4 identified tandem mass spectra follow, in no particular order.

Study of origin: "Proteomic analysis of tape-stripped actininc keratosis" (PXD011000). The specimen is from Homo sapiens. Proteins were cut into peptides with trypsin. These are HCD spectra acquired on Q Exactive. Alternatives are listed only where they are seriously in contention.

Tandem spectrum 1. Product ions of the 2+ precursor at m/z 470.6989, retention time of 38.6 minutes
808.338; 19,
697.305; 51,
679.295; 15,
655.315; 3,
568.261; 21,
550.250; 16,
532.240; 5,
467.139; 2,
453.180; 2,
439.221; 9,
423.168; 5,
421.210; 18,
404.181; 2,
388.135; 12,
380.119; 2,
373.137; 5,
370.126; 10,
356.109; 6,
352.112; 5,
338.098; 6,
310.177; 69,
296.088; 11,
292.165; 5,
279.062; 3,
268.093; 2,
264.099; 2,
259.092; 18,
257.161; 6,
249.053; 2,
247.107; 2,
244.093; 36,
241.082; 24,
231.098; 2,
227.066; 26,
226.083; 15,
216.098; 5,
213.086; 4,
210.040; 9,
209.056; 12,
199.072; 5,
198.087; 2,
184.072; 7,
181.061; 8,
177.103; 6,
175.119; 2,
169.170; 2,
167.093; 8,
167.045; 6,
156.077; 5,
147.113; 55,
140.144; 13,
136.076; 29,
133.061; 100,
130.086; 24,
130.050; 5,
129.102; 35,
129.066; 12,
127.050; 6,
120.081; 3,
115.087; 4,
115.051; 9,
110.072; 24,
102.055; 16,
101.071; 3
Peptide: DQEEEYK, 0.99
Peak identities:
Imm-Q: 101.071
Imm-E: 102.055
y1-H2O: 129.102
y1-NH3: 130.086
Imm-Y: 136.076
y1: 147.113
a2: 216.098
b2-H2O: 226.083
b2-NH3: 227.066
internal EE-CO: 231.098
internal EE-H2O: 241.082
b2: 244.093
internal EE: 259.092
y2-H2O: 292.165
y2: 310.177
b3-NH3: 356.109
internal EEE-H2O: 370.126
b3: 373.137
internal EEE: 388.135
y6-H2O++: 404.181
y3-H2O: 421.210
y3: 439.221
y4-H2O: 550.250
y4: 568.261
y5-H2O: 679.295
y5: 697.305
y6-NH3: 808.338

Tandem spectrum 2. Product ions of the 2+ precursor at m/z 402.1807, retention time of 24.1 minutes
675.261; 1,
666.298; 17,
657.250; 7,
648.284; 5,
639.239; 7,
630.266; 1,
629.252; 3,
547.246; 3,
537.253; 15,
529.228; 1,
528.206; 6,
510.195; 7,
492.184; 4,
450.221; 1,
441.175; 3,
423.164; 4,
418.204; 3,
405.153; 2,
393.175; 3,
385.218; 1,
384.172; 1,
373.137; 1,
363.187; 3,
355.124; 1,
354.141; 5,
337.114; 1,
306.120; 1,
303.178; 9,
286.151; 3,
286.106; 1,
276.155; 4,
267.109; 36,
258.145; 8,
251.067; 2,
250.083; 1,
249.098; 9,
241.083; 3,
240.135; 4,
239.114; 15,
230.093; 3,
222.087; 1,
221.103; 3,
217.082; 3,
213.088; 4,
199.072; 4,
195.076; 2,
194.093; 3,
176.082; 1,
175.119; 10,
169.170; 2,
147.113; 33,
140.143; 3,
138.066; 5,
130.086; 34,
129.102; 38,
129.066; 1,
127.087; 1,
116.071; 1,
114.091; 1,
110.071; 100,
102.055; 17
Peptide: HESSSEK, 0.99
Peak identities:
Imm-E: 102.055
Imm-H: 110.071
y1-H2O: 129.102
y1-NH3: 130.086
y1: 147.113
internal ES-H2O: 199.072
internal ES: 217.082
a2: 239.114
b2-H2O: 249.098
y2-H2O: 258.145
b2: 267.109
y2: 276.155
b3: 354.141
y3: 363.187
precursor-H2O++: 393.175
b4-H2O: 423.164
b4: 441.175
y4: 450.221
b5-H2O: 510.195
b5: 528.206
y5: 537.253
a6: 629.252
b6-H2O: 639.239
y6-H2O: 648.284
b6: 657.250
y6: 666.298

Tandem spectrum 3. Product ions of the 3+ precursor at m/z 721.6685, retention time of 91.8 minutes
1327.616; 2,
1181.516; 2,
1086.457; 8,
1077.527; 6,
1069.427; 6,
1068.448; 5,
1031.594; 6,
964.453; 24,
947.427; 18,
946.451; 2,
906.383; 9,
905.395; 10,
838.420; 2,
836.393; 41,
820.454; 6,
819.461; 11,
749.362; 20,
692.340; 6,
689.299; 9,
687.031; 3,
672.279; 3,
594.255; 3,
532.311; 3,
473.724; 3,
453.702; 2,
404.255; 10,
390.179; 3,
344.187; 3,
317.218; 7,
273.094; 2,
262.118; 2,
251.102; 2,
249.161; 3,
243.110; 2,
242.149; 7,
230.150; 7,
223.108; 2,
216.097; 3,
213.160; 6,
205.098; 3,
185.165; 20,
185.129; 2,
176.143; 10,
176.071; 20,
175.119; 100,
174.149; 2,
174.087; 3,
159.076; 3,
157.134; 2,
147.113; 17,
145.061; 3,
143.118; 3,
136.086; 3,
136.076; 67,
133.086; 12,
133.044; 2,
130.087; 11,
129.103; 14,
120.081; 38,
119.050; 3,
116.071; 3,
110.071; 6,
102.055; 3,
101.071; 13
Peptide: FGGQGNQFSYIQSGC[Carbamidomethyl]QSGIK, 0.99
Peak identities:
Imm-Q: 101.071
Imm-F: 120.081
y1-H2O: 129.103
y1-NH3: 130.087
Imm-C(cam): 133.044
Imm-Y: 136.076
internal SG: 145.061
y1: 147.113
b2: 205.098
internal QS: 216.097
internal SY-CO: 223.108
internal IQ: 242.149
internal NQ: 243.110
internal SY: 251.102
b3: 262.118
y3: 317.218
b4: 390.179
y4: 404.255
y9-H2O++: 473.724
y5: 532.311
b7-NH3: 672.279
b7: 689.299
y6: 692.340
y7: 749.362
y8: 836.393
b9-H2O: 905.395
b9-NH3: 906.383
y9-H2O: 946.451
y9-NH3: 947.427
y9: 964.453
b10-H2O: 1068.448
b10-NH3: 1069.427
y10: 1077.527
b10: 1086.457
b12: 1327.616

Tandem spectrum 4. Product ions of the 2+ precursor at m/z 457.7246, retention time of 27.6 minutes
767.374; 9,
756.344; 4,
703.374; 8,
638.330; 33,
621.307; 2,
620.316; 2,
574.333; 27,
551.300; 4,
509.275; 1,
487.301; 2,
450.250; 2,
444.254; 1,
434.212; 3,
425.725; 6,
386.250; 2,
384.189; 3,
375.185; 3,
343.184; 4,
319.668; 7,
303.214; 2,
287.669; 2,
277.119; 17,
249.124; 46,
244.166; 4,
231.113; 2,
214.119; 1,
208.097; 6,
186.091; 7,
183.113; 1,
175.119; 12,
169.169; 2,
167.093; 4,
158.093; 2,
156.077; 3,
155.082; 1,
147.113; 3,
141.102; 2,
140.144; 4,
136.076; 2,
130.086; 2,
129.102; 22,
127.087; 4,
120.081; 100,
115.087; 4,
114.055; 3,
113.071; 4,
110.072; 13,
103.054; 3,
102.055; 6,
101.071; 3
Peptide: FESTM[Oxidation]KR, 0.99
Peak identities:
Imm-E: 102.055
Imm-F: 120.081
y1-NH3: 158.093
y1: 175.119
a2: 249.124
b2: 277.119
y5-CH4SO++: 287.669
y2: 303.214
y5++: 319.668
y6-H2O++: 375.185
y6++: 384.189
y3-CH4SO: 386.250
precursor-CH4SO++: 425.725
y3: 450.250
y4-CH4SO: 487.301
y4: 551.300
y5-CH4SO: 574.333
y5-H2O: 620.316
y5-NH3: 621.307
y5: 638.330
y6-CH4SO: 703.374
y6: 767.374